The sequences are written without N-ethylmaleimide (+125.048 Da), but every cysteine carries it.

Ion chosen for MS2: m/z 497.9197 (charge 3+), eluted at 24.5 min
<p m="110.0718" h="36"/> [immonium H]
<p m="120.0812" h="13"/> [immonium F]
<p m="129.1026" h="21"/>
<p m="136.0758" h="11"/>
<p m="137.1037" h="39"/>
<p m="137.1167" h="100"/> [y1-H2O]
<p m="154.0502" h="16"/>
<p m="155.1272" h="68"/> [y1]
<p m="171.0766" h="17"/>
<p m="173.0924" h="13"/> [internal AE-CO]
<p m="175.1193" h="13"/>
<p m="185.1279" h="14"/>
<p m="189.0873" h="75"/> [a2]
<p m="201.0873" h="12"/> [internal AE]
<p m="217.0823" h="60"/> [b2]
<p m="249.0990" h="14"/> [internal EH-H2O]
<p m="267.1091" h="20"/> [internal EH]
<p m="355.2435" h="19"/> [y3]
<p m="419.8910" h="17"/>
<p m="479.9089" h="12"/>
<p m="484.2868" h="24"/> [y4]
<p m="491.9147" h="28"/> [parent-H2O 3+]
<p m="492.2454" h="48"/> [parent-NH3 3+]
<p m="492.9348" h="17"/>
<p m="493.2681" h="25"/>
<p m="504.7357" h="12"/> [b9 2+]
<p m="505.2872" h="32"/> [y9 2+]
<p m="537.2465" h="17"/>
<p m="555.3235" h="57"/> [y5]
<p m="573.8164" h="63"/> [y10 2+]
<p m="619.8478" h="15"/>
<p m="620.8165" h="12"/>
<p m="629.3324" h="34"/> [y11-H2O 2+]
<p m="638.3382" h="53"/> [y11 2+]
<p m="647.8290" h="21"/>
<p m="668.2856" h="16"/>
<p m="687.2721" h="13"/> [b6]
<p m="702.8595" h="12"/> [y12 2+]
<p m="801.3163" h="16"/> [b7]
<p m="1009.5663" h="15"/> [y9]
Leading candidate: SEEHGFNK(+8)AESLK(+8)
Certainty: near certain
Modifications: a heavy SILAC label on K8 and a heavy SILAC label on K13
Elemental formula: C51[13C]12H98N14[15N]4O23
Calculated monoisotopic mass: 1490.7336 Da
Precursor mass error: +2.4 ppm
Matched intensity: 75%
Backbone bonds with an ion: 10 of 12
Species: Drosophila melanogaster
Neutral mass: 1490.737 Da

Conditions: The material is from Drosophila melanogaster. Recorded for this sample: strain: S2R+; material: cells; silac mix: Hakai knockdown (heavy) vs lacZ control knockdown (light), forward. The sample was digested using trypsin. Data were collected with HCD fragmentation on Q Exactive Plus.